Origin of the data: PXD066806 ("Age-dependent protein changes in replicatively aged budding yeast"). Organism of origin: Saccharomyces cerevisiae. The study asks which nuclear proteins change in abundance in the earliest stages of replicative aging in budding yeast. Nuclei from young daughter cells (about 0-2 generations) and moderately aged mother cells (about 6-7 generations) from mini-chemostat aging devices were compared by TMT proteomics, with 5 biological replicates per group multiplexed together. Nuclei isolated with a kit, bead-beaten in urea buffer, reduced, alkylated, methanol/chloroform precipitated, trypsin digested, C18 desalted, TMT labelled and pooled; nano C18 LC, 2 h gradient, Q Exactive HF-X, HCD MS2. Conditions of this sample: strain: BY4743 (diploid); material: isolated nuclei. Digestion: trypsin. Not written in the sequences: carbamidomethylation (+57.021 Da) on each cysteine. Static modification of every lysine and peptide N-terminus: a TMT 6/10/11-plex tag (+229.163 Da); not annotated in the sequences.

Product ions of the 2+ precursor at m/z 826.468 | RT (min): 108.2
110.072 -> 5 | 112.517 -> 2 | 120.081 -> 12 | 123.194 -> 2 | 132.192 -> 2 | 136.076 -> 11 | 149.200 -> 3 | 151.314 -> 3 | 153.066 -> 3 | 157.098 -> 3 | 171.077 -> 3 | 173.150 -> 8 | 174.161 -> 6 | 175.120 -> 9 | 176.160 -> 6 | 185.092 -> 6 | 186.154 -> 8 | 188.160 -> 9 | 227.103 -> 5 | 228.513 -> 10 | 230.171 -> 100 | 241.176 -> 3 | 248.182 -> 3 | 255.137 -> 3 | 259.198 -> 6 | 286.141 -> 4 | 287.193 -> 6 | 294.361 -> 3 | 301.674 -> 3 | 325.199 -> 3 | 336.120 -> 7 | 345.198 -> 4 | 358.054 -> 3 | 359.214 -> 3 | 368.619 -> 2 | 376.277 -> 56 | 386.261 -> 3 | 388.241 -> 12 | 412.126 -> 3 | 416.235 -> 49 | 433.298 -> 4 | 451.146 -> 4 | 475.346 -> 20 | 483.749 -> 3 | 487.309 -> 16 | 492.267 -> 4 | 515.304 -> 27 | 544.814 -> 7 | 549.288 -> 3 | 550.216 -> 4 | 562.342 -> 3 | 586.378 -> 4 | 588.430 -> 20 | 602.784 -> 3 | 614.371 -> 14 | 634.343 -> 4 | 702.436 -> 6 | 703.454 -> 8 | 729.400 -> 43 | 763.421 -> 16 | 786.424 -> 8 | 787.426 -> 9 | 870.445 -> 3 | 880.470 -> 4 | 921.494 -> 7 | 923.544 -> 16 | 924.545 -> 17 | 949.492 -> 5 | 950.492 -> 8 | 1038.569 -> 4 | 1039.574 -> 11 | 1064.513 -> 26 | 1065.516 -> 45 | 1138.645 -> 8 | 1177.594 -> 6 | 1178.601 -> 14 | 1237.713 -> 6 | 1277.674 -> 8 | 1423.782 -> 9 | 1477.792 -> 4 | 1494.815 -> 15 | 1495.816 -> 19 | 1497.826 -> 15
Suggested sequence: GEVVDGYDIVK, 99%
Modifications: only the fixed ones; Elemental formula: C69[13C]8H124N14[15N]2O23; Theoretical neutral mass: 1650.9234 Da; Bond coverage: 10 of 10; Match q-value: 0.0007; Taxon: Saccharomyces cerevisiae; Cleavage: one end was not made by the enzyme
Peak labels: imm(Y) (136.076), tag ion (230.171), a1 (259.198), b1 (287.193), internal DGY (336.120), y1 (376.277), a2 (388.241), b2 (416.235), internal DGYD (451.146), y2 (475.346), a3 (487.309), b3 (515.304), a4 (586.378), y3 (588.430), b4 (614.371), y4 (703.454), b5 (729.400), b6 (786.424), a7 (921.494), y6 (923.544), y6+i (924.545), b7 (949.492), y7 (1038.569), b8 (1064.513), b9 (1177.594)